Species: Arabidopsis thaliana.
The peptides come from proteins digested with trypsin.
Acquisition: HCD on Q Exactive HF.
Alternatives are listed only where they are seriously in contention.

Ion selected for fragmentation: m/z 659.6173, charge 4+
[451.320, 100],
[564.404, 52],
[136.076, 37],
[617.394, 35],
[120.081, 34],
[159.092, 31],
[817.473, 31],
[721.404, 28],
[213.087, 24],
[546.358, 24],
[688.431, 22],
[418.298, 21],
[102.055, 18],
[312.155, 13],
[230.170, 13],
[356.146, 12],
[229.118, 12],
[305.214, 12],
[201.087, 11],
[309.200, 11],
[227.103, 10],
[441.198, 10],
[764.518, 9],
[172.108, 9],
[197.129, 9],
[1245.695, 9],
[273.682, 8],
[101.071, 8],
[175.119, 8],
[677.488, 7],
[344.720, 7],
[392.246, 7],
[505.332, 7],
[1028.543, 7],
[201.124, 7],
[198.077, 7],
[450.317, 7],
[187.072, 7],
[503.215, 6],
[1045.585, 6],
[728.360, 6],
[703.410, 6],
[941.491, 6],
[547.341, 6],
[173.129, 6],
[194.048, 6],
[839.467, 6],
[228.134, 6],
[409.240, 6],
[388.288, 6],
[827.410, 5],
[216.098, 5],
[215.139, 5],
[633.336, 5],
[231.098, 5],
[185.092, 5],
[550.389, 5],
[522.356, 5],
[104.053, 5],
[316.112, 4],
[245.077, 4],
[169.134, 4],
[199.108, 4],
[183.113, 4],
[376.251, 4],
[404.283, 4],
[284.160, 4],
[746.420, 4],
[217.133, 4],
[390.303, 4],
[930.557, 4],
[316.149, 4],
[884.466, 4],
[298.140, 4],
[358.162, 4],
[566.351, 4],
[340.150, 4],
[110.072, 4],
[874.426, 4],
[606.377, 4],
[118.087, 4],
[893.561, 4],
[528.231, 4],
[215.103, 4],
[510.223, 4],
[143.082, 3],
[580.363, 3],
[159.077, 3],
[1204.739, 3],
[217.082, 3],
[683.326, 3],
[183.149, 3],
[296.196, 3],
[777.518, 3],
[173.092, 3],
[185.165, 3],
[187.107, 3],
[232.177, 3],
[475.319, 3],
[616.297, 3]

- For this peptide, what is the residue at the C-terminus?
  Lysine, K.

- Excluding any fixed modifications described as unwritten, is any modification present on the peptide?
  Yes. To report: a TMTpro tag on the N-terminus and a TMTpro tag on K18.

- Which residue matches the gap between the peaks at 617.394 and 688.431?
  It works out to 71.037, which fits alanine (A) (residue mass 71.037).

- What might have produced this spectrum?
  (+304.21)-LQAAELDAEWPDVESLIK(+304.21), probability 99%

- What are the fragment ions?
  m/z 451.320: y1
m/z 564.404: y2
m/z 617.394: b3
m/z 159.092: immonium W
m/z 817.473: b5
m/z 546.358: b2
m/z 688.431: b4
m/z 418.298: b1
m/z 102.055: immonium E
m/z 312.155: PDV internal
m/z 305.214: tag ion
m/z 441.198: PDVE internal
m/z 764.518: y4
m/z 101.071: immonium Q
m/z 677.488: y3
m/z 1045.585: b7
m/z 316.112: DAE internal
m/z 390.303: a1
m/z 930.557: b6
m/z 316.149: VES internal
m/z 298.140: VES-H2O internal
m/z 358.162: ELD internal
m/z 340.150: ELD-H2O internal
m/z 893.561: y5
m/z 528.231: PDVES internal

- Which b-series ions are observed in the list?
  b1, b2, b3, b4, b5, b6 and b7.

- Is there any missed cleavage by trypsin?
  None present.